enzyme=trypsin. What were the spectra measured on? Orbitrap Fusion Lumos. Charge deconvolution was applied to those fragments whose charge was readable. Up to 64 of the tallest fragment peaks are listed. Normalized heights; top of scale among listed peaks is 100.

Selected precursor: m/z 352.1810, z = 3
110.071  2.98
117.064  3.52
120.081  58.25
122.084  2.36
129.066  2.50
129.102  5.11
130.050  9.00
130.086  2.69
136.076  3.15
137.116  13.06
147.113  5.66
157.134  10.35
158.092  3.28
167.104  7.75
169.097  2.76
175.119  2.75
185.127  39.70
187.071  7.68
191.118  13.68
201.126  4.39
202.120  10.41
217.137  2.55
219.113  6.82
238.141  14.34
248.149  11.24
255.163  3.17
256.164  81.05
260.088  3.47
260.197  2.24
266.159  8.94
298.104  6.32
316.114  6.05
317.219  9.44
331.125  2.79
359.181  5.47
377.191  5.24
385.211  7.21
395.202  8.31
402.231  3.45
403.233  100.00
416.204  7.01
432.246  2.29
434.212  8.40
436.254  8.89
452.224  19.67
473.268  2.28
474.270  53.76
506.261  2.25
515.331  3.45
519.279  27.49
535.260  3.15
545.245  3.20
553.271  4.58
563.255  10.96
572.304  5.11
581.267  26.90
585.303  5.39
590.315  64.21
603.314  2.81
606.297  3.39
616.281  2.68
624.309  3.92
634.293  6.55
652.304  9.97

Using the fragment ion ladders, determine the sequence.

The precursor m/z of 352.1810 at charge 3+ translates to a neutral mass of 1053.521 Da.

y series, reading in from the C-terminus, initial value water plus a proton (19.018):
y1 185.127: +166.109 = R(+10.01)
y2 256.164: +71.037 = A
y3 403.233: +147.069 = F
y4 474.270: +71.037 = A
y5 603.314: +129.044 = E
Spacing between the final y ion and MH+: 451.21 = a gap that this step does not resolve

b ions, from the N-terminus, starting at a proton (1.007):
b2 266.159: +265.152 = perhaps H + K (order unknown)
b3 395.202: +129.043 = E
b4 452.224: +57.022 = G
b5 581.267: +129.043 = E
b6 652.304: +71.037 = A
MH+ minus water minus the last b ion: 384.21 = a gap that this step does not resolve

So far the sequence reads [gap 265.152]EGEAFAR(+10.01), with masses in place of the unread parts.

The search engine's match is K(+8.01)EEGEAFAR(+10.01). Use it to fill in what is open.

265.152 Da is K(+8.01)E, whose residues add up to 265.152.
The peptide's calculated mass is 1053.521 Da.

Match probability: 0.99
Fragment matches:
- y1, 185.127
- y2, 256.164
- y3, 403.233
- y3²⁺, 202.120
- y4, 474.270
- y5, 603.314
- b2, 266.159
- b3, 395.202
- b4, 452.224
- b5, 581.267
- b6, 652.304
- y5-H2O, 585.303
- b2-H2O, 248.149
- b3-H2O, 377.191
- b4-H2O, 434.212
- b5-H2O, 563.255
- b6-H2O, 634.293
- a5, 553.271
- a6, 624.309
- int(EG), 187.071
- int(AF-CO), 191.118
- int(AF), 219.113
- int(EEG-H2O), 298.104
- int(EEG), 316.114
- imm(F), 120.081